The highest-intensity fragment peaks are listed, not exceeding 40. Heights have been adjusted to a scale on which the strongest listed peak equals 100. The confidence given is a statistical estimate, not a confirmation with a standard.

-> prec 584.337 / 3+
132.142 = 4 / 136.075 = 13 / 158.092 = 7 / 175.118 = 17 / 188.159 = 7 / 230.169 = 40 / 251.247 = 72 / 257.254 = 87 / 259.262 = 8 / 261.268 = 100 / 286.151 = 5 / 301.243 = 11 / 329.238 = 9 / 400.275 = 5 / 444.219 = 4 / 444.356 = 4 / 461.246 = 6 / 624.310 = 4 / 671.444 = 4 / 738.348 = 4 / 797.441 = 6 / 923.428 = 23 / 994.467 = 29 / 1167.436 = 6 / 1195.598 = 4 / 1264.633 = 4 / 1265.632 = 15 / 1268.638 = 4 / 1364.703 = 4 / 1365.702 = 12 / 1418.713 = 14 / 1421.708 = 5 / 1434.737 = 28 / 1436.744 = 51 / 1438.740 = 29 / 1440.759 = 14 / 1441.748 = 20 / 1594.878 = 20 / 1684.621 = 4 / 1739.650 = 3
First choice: (tmt)-VAK(tmt)AGGANYGTGAR
Estimated confidence: 0.99
Alternatives: n/a
Chemical formula: C70[13C]8H129N21[15N]2O22
Theoretical neutral mass: 1749.9892 Da
Share of listed intensity explained: 25%
Backbone bonds with an ion: 8 of 13
Organism: Mytilus galloprovincialis
Stretches of unproven order: G5-A7, G10-A13
Fragment ions: immonium Y (136.075), y(1)-17 (158.092), y(1) (175.118), tag ion (230.169), y(3)-17 (286.151), a(1) (301.243), b(1) (329.238), b(2) (400.275), y(5)-17 (444.219), y(5) (461.246), y(6) (624.310), y(7) (738.348), y(10) (923.428), y(11) (994.467)

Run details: The specimen is from Mytilus galloprovincialis. Recorded for this sample: run type: fraction series; material: gills; mixed conditions: control, solvent control (acetone) and TDCPP 10 µg/L at 7 and 28 days; extract: high pH reversed-phase peptide fraction; fraction: fraction 7. Digest: trypsin. Instrument: LTQ Orbitrap Elite.